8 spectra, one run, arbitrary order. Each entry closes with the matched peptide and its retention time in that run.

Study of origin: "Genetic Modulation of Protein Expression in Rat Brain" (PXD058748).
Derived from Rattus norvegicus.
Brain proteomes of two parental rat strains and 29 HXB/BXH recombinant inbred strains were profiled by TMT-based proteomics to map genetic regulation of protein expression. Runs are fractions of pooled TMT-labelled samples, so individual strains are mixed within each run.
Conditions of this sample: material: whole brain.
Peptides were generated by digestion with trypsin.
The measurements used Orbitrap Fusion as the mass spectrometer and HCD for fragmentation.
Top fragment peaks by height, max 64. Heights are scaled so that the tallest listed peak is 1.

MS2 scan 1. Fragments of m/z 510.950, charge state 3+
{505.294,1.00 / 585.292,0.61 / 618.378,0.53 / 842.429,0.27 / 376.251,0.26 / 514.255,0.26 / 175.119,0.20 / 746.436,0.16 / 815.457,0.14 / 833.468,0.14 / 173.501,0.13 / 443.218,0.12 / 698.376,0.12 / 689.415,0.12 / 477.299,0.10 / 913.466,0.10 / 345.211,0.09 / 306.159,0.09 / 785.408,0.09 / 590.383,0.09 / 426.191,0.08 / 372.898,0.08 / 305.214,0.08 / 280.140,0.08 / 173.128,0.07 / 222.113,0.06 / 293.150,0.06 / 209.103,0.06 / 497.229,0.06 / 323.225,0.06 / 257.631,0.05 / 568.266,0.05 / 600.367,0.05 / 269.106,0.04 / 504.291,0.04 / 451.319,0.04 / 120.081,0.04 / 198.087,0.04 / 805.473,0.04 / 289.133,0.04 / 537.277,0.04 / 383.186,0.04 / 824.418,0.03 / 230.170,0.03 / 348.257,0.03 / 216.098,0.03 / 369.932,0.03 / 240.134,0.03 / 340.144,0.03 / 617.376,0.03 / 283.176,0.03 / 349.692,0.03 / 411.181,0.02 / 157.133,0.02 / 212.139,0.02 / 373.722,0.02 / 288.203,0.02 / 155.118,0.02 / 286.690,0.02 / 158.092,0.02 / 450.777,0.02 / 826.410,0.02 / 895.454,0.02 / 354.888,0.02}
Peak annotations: 175.12 y1 +R; 306.16 y2 +M; 443.22 y3 +H; 222.11 y3(2+); 514.26 y4 +A; 257.63 y4(2+); 585.29 y5 +A; 293.15 y5(2+); 698.38 y6 +I; 349.69 y6(2+); 785.41 y7 +S; 842.43 y8 +G; 913.47 y9 +A; 376.25 b1 +(+304.21)-A; 505.29 b2 +E; 618.38 b3 +I; 689.42 b4 +A; 746.44 b5 +G; 833.47 b6 +S; 158.09 y1-17; 289.13 y2-17; 426.19 y3-17; 497.23 y4-17; 568.27 y5-17; 824.42 y8-18; 895.45 y9-18; 600.37 b3-18; 815.46 b6-18; 348.26 a1; 477.30 a2; 590.38 a3; 805.47 a6; 198.09 int(AGS-18); 209.10 int(AH); 216.10 int(AGS); 269.11 int(HM); 280.14 int(AAH); 340.14 int(AHM); 411.18 int(AAHM); 305.21 intact tag
ID: (+304.21)-AEIAGSIAAHMR
Confidence: 0.99
Competing matches: none
Elution time: 56.8 minutes

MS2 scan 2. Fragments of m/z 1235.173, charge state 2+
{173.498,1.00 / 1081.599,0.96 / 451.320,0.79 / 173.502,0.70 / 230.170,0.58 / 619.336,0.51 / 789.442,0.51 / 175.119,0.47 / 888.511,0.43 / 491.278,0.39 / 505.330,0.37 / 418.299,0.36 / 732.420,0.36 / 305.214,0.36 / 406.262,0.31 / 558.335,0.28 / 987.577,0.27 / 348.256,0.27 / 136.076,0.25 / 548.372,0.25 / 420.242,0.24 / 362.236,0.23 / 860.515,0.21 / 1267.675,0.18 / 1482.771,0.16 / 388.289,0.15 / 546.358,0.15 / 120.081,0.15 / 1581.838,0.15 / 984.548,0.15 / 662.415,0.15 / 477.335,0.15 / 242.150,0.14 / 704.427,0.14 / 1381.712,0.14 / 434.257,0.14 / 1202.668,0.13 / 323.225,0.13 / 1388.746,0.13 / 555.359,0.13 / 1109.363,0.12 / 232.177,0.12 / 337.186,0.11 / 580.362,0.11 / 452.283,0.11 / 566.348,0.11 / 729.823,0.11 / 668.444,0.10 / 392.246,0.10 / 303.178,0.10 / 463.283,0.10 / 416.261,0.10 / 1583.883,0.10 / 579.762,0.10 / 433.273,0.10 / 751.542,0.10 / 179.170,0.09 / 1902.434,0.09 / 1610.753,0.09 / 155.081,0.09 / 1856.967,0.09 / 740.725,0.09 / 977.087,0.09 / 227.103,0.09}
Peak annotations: 175.12 y1 +R; 303.18 y2 +Q; 416.26 y3 +L; 558.34 y5 +AA; 984.55 y9; 1081.60 y10 +P; 1267.68 y11 +W; 1381.71 y12 +N; 1482.77 y13 +T; 1581.84 y14 +V; 362.24 b1 +(+304.21)-G; 491.28 b2 +E; 619.34 b3 +Q; 732.42 b4 +L; 789.44 b5 +G; 888.51 b6 +V; 987.58 b7 +V; 1202.67 b9 +TN; 1388.75 b10 +W; 463.28 a2; 704.43 a4; 860.52 a6; 305.21 intact tag
ID: (+304.21)-GEQLGVVTNWPPSLEAALQR
Confidence: 0.99
Competing matches: none
Elution time: 93.6 minutes

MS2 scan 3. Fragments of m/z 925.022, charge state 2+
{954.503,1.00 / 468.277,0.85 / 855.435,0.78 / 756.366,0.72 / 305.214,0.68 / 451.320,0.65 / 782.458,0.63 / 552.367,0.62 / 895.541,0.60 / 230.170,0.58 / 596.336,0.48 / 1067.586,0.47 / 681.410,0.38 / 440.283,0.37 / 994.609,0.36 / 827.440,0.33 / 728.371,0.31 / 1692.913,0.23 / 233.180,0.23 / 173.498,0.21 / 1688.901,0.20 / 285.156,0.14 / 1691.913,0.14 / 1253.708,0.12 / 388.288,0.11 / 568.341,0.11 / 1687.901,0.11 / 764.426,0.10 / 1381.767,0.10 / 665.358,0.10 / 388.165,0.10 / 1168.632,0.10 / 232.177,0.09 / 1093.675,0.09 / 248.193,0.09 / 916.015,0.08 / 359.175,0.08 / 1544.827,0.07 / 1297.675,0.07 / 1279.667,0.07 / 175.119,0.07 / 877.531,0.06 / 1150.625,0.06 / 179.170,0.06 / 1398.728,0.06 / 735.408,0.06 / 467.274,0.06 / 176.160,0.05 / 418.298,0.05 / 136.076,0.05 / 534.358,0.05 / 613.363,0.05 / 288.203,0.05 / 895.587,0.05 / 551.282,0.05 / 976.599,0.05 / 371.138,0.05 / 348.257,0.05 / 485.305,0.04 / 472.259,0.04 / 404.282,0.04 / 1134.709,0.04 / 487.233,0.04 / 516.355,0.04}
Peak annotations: 451.32 y1 +K(+304.21); 552.37 y2 +T; 681.41 y3 +E; 782.46 y4 +T; 895.54 y5 +L; 994.61 y6 +V; 1093.68 y7 +V; 1253.71 y8 +C(+57.02); 1381.77 y9 +Q; 468.28 b1 +(+304.21)-Y; 596.34 b2 +Q; 756.37 b3 +C(+57.02); 855.44 b4 +V; 954.50 b5 +V; 1067.59 b6 +L; 1168.63 b7 +T; 1297.68 b8 +E; 1398.73 b9 +T; 534.36 y2-18; 877.53 y5-18; 976.60 y6-18; 1150.63 b7-18; 1279.67 b8-18; 440.28 a1; 568.34 a2; 728.37 a3; 827.44 a4; 916.02 precursor-18(2+); 359.18 int(C(+57.02)VV); 388.17 int(QC(+57.02)V); 472.26 int(C(+57.02)VVL); 487.23 int(QC(+57.02)VV); 136.08 Y immonium; 305.21 intact tag
ID: (+304.21)-YQC(+57.02)VVLTETK(+304.21)
Confidence: 0.99
Competing matches: none
Elution time: 58.2 minutes

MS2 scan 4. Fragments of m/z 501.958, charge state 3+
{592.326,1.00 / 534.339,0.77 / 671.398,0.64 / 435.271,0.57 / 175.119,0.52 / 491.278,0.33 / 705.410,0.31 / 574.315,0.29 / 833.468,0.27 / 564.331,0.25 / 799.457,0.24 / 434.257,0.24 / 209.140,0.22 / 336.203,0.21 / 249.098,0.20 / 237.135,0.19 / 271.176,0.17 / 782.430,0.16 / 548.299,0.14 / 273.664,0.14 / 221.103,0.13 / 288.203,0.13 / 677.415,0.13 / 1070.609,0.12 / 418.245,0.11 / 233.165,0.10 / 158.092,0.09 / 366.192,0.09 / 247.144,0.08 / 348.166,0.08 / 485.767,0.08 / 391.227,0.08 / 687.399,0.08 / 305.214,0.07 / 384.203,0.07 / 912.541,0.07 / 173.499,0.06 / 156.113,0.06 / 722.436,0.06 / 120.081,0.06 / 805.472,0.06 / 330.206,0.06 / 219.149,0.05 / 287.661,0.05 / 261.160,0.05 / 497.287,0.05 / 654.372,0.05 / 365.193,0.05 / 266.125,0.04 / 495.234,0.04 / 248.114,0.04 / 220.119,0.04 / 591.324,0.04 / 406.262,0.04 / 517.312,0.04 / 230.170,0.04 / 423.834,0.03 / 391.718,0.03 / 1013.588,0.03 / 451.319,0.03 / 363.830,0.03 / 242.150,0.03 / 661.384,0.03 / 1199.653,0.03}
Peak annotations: 175.12 y1 +R; 288.20 y2 +L; 435.27 y3 +F; 534.34 y4 +V; 671.40 y5 +H; 336.20 y5(2+); 799.46 y6 +Q; 912.54 y7 +L; 1013.59 y8 +T; 1070.61 y9 +G; 434.26 b1 +(+304.21)-E; 491.28 b2 +G; 592.33 b3 +T; 705.41 b4 +L; 833.47 b5 +Q; 485.77 b6(2+) +H; 158.09 y1-17; 271.18 y2-17; 418.25 y3-17; 517.31 y4-17; 654.37 y5-17; 782.43 y6-17; 391.72 y6-17(2+); 574.32 b3-18; 687.40 b4-18; 406.26 a1; 564.33 a3; 677.42 a4; 805.47 a5; 209.14 int(HV-28); 219.15 int(VF-28); 233.17 int(FL-28); 237.14 int(HV); 242.15 int(LQ); 247.14 int(VF); 261.16 int(FL); 266.13 int(QH); 365.19 int(QHV); 384.20 int(HVF); 497.29 int(HVFL); 120.08 F immonium; 305.21 intact tag
ID: (+304.21)-EGTLQHVFLR
Confidence: 0.99
Competing matches: none
Elution time: 54.6 minutes

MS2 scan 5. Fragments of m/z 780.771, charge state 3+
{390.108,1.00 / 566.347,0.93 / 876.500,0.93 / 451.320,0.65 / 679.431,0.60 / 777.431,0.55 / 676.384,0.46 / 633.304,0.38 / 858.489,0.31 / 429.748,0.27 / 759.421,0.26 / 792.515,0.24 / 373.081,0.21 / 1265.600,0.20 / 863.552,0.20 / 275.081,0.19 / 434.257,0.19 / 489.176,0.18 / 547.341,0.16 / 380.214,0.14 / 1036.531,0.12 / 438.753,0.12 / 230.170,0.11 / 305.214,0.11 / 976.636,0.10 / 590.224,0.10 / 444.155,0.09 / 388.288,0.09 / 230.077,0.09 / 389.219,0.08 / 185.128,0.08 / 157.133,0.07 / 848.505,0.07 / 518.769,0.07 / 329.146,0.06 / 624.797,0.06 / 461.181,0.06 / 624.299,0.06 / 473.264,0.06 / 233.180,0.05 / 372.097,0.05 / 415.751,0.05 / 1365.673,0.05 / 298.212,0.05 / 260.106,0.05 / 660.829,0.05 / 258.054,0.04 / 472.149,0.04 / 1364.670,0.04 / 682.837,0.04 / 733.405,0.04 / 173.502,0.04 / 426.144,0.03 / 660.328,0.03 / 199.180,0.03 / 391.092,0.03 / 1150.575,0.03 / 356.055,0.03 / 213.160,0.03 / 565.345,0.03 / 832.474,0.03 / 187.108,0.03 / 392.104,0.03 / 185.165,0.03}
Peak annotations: 451.32 y1 +K(+304.21); 566.35 y2 +D; 679.43 y3 +L; 792.52 y4 +L; 863.55 y5 +A; 976.64 y6 +L; 434.26 b1 +(+304.21)-E; 547.34 b2 +L; 676.38 b3 +E; 777.43 b4 +T; 876.50 b5 +V; 1036.53 b6 +C(+57.02); 1150.58 b7 +N; 1265.60 b8 +D; 1364.67 b9 +V; 759.42 b4-18; 858.49 b5-18; 848.51 a5; 157.13 int(LA-28); 185.13 int(LA); 185.17 int(VL-28); 213.16 int(VL); 230.08 int(ND); 260.11 int(VC(+57.02)); 275.08 int(C(+57.02)N); 298.21 int(LAL); 329.15 int(NDV); 390.11 int(C(+57.02)ND); 489.18 int(VC(+57.02)ND); 305.21 intact tag; 1365.67 b9 M+1
ID: (+304.21)-ELETVC(+57.02)NDVLALLDK(+304.21)
Confidence: 0.99
Competing matches: none
Elution time: 101.1 minutes

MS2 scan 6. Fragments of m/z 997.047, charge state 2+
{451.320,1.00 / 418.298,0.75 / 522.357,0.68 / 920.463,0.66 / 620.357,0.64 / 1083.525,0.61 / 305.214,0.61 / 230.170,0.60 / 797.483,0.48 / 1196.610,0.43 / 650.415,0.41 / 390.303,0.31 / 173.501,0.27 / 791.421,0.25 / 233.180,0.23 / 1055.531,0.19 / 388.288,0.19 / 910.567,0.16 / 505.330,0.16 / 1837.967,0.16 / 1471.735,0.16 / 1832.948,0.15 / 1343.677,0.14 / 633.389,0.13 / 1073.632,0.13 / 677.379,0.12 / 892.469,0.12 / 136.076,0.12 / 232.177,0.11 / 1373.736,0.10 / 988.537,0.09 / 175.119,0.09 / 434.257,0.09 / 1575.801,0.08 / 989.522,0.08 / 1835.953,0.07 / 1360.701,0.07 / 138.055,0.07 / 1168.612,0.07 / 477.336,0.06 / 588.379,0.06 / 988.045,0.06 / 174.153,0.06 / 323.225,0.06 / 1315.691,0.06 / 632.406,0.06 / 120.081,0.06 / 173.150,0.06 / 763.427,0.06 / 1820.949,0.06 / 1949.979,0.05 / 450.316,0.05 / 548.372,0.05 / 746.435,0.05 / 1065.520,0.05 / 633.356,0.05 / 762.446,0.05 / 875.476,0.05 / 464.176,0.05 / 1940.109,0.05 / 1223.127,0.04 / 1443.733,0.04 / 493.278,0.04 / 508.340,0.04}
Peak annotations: 451.32 y1 +K(+304.21); 522.36 y2 +A; 650.42 y3 +Q; 797.48 y4 +F; 910.57 y5 +L; 1073.63 y6 +Y; 1373.74 y9 +GNE; 1575.80 y11 +SD; 418.30 b1 +(+304.21)-L; 505.33 b2 +S; 620.36 b3 +D; 677.38 b4 +G; 791.42 b5 +N; 920.46 b6 +E; 1083.53 b7 +Y; 1196.61 b8 +L; 1343.68 b9 +F; 1471.74 b10 +Q; 632.41 y3-18; 633.39 y3-17; 1065.52 b7-18; 390.30 a1; 477.34 a2; 763.43 a5; 892.47 a6; 1055.53 a7; 1168.61 a8; 1315.69 a9; 1443.73 a10; 988.05 precursor-18(2+); 988.54 precursor-17(2+); 464.18 int(GNEY); 120.08 F immonium; 136.08 Y immonium; 305.21 intact tag
ID: (+304.21)-LSDGNEYLFQAK(+304.21)
Confidence: 0.99
Competing matches: none
Elution time: 73.0 minutes

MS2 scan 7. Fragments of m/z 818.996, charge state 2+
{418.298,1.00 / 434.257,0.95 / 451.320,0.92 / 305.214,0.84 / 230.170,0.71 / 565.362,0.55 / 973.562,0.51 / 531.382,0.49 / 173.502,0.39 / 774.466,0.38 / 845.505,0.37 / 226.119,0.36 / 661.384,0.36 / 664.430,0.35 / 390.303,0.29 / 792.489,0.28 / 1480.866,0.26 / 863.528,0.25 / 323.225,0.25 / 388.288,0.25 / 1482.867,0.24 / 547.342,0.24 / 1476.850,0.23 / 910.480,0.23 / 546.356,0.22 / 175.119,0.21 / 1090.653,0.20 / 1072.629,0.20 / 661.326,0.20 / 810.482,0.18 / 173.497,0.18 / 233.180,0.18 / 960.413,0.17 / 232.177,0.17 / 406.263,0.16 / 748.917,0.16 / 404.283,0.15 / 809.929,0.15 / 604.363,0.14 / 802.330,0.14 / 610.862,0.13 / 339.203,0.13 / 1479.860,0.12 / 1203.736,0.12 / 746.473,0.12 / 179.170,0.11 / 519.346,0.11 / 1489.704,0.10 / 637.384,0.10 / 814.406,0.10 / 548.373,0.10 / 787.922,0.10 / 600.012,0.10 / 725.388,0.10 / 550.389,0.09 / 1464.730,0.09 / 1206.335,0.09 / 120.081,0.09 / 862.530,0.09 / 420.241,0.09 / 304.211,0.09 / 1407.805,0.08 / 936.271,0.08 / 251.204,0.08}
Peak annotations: 451.32 y1 +K(+304.21); 565.36 y2 +N; 664.43 y3 +V; 792.49 y4 +Q; 863.53 y5 +A; 1090.65 y8 +GGL; 1203.74 y9 +I; 434.26 b1 +(+304.21)-E; 547.34 b2 +I; 604.36 b3 +G; 661.38 b4 +G; 774.47 b5 +L; 845.51 b6 +A; 973.56 b7 +Q; 1072.63 b8 +V; 406.26 a1; 519.35 a2; 746.47 a5; 810.48 precursor-17(2+); 305.21 intact tag
ID: (+304.21)-EIGGLAQVNK(+304.21)
Confidence: 0.99
Competing matches: none
Elution time: 53.0 minutes

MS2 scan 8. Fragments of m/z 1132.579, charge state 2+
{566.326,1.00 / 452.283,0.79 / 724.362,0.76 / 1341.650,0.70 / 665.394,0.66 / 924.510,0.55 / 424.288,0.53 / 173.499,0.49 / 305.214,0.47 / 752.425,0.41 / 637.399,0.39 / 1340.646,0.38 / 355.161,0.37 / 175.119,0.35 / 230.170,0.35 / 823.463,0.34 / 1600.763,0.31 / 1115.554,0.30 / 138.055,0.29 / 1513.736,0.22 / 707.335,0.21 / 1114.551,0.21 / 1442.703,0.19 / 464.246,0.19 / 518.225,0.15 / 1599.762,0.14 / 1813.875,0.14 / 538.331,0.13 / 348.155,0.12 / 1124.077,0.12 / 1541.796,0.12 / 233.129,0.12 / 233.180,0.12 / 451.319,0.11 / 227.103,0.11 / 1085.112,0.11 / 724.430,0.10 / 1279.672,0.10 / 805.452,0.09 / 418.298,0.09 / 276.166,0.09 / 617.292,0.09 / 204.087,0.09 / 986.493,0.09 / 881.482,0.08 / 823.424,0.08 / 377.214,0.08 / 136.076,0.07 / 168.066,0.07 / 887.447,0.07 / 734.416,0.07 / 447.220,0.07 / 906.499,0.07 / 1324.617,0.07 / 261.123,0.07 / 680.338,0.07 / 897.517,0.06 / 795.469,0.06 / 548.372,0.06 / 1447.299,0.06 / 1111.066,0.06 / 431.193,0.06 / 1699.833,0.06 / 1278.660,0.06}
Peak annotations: 175.12 y1 +R; 276.17 y2 +T; 377.21 y3 +T; 464.25 y4 +S; 724.36 y6 +PY; 823.42 y7 +V; 986.49 y8 +Y; 1114.55 y9 +Q; 1340.65 y11 +PE; 1599.76 y14 +SAT; 452.28 b1 +(+304.21)-F; 566.33 b2 +N; 665.39 b3 +V; 752.43 b4 +S; 823.46 b5 +A; 924.51 b6 +T; 1278.66 b9 +PEQ; 447.22 y4-17; 707.34 y6-17; 734.42 b4-18; 805.45 b5-18; 906.50 b6-18; 424.29 a1; 538.33 a2; 637.40 a3; 724.43 a4; 795.47 a5; 227.10 int(PE); 233.13 int(PY-28); 261.12 int(PY); 348.16 int(PYS); 355.16 int(PEQ); 518.23 int(PEQY); 617.29 int(PEQYV); 136.08 Y immonium; 305.21 intact tag
ID: (+304.21)-FNVSATPEQYVPYSTTR
Confidence: 0.99
Competing matches: none
Elution time: 72.2 minutes